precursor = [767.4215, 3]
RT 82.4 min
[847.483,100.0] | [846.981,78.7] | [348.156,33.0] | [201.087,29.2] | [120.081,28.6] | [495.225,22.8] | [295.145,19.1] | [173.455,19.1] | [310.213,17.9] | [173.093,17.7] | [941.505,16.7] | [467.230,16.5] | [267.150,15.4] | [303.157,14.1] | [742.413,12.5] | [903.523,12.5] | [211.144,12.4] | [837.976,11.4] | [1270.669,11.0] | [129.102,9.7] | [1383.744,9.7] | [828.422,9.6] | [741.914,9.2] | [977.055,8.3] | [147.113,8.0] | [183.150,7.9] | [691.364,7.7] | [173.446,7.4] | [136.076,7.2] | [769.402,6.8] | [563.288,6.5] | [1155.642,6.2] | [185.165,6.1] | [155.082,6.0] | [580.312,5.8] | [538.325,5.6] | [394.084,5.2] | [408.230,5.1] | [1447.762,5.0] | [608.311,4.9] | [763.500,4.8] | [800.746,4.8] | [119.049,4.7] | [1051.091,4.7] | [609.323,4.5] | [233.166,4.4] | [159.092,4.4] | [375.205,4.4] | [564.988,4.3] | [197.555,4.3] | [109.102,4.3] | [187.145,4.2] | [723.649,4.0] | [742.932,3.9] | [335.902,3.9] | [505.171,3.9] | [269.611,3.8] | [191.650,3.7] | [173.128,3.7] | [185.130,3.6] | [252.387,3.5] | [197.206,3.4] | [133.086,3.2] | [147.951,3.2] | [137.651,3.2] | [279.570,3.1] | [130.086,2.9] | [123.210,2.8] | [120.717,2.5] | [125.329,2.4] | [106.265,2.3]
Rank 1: AEFFIPLVIDTLIHSGEATVK
Assignment confidence: 99%
Modifications: none | Molecular formula: C108H170N24O31 | Explained intensity: 74% | Bond coverage: 12 of 20 | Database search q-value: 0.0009
Labelled peaks: y16 2+ 13C (847.483), y16 2+ (846.981), b3 (348.156), b2 (201.087), immonium F (120.081), b4 (495.225), internal-FF (295.145), internal-PLV (310.213), a2 (173.093), y9 (941.505), a4 (467.230), internal-FF-CO (267.150), y14 2+ 13C (742.413), y17 2+ (903.523), internal-IP (211.144), y16-H2O 2+ (837.976), y12 (1270.669), y1-H2O (129.102), y13 (1383.744), y8 (828.422), y14 2+ (741.914), y18 2+ (977.055), y1 (147.113), internal-IP-CO (183.150), y7 (691.364), y11 (1155.642), a5 (580.312), internal-PLVID (538.325), internal-FFI (408.230), b5 (608.311), y1-NH3 (130.086)

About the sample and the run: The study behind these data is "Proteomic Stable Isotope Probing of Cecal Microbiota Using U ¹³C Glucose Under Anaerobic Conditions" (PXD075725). The sample: organism: mouse cecal microbiota; treatment: 100% U-13C glucose labelling; medium: deoxygenated M9 medium with 0.3 g/L sodium thioglycolate; setting: anaerobic incubation. Proteolytic enzyme: trypsin. The instrument in this experiment was Orbitrap Fusion Lumos; ions were fragmented by HCD.